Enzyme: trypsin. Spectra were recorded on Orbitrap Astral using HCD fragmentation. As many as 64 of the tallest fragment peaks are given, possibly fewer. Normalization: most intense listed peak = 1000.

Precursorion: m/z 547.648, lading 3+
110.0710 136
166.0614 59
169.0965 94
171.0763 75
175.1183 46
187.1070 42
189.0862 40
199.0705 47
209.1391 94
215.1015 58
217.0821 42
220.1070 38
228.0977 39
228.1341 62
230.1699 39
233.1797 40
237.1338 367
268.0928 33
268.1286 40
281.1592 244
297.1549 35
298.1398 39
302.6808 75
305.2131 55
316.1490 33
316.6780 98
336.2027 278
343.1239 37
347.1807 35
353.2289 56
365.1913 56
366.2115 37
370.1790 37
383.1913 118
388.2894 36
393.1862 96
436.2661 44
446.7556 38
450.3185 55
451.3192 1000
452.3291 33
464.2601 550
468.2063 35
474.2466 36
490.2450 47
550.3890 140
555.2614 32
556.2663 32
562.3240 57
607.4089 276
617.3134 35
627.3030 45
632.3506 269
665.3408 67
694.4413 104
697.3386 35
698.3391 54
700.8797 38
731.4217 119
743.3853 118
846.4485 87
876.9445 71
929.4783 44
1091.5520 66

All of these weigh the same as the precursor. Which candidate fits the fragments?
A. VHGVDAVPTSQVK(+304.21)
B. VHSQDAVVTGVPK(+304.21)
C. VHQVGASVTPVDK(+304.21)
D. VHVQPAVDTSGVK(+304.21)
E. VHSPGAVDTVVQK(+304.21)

D

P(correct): 0.99
Peak labels: 451.3192 y1+; 550.3890 y2+; 607.4089 y3+; 694.4413 y4+; 237.1338 b2+; 336.2027 b3+; 464.2601 b4+; 281.1592 b5++; 632.3506 b6+; 316.6780 b6++; 731.4217 b7+; 366.2115 b7++; 846.4485 b8+; 474.2466 b9++; 1091.5520 b11+; 446.7556 y6-H2O++; 929.4783 b9-H2O+; 209.1391 a2+; 436.2661 a4+; 169.0965 int. PA; 171.0763 int. TS-H2O; 187.1070 int. VD-CO; 189.0862 int. TS; 199.0705 int. DT-H2O; 215.1015 int. VD; 217.0821 int. DT; 228.1341 int. VQ; 297.1549 int. QPA; 298.1398 int. VDT-H2O; 316.1490 int. VDT; 365.1913 int. HVQ; 383.1913 int. PAVD; 110.0710 H immonium; 305.2131 cleaved tag